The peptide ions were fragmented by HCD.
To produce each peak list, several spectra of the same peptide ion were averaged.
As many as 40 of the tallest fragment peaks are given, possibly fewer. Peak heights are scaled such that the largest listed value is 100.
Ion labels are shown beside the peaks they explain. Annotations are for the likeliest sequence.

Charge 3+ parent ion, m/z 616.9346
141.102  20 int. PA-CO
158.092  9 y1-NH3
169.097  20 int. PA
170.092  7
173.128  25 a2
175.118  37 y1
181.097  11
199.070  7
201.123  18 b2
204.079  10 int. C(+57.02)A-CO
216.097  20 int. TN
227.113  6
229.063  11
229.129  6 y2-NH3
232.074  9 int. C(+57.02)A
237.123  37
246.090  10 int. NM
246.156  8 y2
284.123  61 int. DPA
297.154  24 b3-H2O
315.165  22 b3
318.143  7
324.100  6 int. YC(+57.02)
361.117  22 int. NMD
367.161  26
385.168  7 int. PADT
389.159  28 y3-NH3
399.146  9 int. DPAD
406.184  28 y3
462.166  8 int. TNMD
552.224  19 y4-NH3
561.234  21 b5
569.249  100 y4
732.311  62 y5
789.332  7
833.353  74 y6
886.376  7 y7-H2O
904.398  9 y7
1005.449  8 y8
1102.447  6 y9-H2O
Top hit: VTNMDPADTATYYC(+57.02)AR (firm, 99%)
Order not fixed by the main ion series: V1-T2, M4-D5, P6-D8